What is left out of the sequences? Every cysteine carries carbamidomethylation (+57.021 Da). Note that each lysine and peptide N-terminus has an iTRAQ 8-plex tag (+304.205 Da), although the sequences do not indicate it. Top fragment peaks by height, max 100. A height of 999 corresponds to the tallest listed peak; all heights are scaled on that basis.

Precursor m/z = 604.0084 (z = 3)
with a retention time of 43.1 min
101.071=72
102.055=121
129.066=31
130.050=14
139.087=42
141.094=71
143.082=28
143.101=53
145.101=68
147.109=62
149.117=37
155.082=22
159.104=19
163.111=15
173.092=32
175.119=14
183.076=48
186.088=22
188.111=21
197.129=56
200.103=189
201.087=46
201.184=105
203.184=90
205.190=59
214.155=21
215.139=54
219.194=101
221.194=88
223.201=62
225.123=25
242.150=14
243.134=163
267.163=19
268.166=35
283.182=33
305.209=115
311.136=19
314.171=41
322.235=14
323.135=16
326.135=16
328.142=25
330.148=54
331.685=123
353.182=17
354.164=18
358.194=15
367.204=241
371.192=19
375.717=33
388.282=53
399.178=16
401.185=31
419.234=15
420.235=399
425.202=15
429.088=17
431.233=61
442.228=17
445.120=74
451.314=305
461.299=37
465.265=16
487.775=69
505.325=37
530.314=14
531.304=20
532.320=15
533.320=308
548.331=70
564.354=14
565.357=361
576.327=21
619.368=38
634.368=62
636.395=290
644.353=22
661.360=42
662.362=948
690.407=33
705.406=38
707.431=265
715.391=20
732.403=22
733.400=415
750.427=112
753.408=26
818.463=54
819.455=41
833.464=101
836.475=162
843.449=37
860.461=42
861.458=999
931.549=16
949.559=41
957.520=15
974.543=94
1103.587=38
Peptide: DLEAQIEAANK
Confidence: 99%
Also possible: nothing close
Elemental formula: C64[13C]14H132N20[15N]2O26
Intensity explained: 72%
Bond coverage: 10 of 10
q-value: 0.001
From protein: Myosin-10 (Myh10, Q9JLT0)
Observed mass: 1809.003 Da
Matched peaks: 861.458 b5, 662.362 b3, 733.400 b4, 420.235 b1, 565.357 y2, 533.320 b2, 451.314 y1, 636.395 y3, 707.431 y4, 200.103 internal AQ, 243.134 internal LE, 836.475 y5, 102.055 E immonium, 305.209 cleaved tag, 833.464 a5, 974.543 b6, 101.071 Q immonium, 548.331 y2-NH3, 634.368 a3, 818.463 y5-H2O, 215.139 internal LE-CO, 183.076 internal EA-H2O, 201.087 internal EA, 949.559 y6, 819.455 y5-NH3, 314.171 internal LEA, 1103.587 b7, 705.406 a4, 619.368 y3-NH3, 505.325 a2, 843.449 b5-H2O, 690.407 y4-NH3, 283.182 y2(2+), 173.092 internal EA-CO, 143.082 internal AA, 225.123 internal LE-H2O, 186.088 internal AN, 644.353 b3-H2O, 214.155 internal QI-CO, 715.391 b4-H2O, 371.192 internal QIE, 442.228 internal LEAQ, 353.182 internal QIE-H2O, 931.549 y6-H2O, 957.520 b6-NH3, 242.150 internal QI

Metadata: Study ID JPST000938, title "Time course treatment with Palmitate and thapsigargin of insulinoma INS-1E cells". The sample derives from Rattus rattus. Sample details: material: INS-1E insulinoma cells; strain: INS-1E. Peptides were generated by digestion with trypsin. The spectra come from LTQ Orbitrap Velos, and fragmentation was by HCD.